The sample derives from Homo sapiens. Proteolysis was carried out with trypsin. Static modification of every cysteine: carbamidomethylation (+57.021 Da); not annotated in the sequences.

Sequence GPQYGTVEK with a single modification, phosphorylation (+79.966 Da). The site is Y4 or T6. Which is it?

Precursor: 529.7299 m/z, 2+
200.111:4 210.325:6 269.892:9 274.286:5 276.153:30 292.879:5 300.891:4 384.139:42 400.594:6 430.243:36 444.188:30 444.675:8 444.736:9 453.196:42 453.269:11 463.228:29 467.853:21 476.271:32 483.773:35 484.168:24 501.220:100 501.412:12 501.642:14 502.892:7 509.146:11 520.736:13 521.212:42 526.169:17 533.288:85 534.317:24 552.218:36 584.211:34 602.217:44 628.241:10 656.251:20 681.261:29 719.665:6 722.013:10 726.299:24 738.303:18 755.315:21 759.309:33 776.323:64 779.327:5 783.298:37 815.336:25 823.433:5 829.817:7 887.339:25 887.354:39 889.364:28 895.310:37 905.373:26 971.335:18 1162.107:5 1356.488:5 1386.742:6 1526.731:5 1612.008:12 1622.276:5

For y4 at 476.271, b4 at 526.169 and y5 at 533.288, Y4 gives a match and placement on T6 gives none. So it is Y4: GPQY[Phospho]GTVEK.

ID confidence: high
Peak labels:
mz,ion
276.153,y2 +EK
476.271,y4 +TV
533.288,y5 +G
776.323,y6 +Y[Phospho]
501.220,y8²⁺ +PQ
526.169,b4
783.298,b7 +GTV
887.354,y7-NH3
509.146,b4-NH3
895.310,b8-NH3
755.315,a7
521.212,precursor-NH3²⁺